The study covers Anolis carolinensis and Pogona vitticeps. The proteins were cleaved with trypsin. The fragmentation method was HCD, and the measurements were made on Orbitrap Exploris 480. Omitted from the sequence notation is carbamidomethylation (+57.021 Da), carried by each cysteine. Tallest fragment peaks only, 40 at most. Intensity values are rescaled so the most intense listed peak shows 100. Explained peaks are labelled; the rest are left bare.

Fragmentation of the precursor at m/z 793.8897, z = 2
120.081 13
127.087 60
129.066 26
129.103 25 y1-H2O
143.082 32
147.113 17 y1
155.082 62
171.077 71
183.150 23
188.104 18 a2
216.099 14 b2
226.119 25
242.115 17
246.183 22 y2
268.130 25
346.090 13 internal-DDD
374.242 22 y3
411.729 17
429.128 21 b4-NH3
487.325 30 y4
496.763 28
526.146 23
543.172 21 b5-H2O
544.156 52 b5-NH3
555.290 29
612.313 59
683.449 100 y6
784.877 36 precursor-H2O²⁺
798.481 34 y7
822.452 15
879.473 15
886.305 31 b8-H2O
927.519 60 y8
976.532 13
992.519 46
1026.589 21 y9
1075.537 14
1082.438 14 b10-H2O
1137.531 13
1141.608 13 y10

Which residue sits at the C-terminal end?
Lysine, written K.

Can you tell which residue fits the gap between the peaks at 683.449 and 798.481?
The gap equals 115.032 and corresponds to aspartate (D), which has a residue mass of 115.027.

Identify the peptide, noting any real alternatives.
#1 QSDDDVEDPVLQVK (secure, 99%)

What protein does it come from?
Collagen alpha-3(VI) chain isoform X2 (COL6A3, A0A6J0UD58, Pogona vitticeps), residues 1352 to 1365.

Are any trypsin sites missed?
Zero missed sites.

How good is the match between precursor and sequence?
Error +11.1 ppm vs. calculated m/z 793.8808.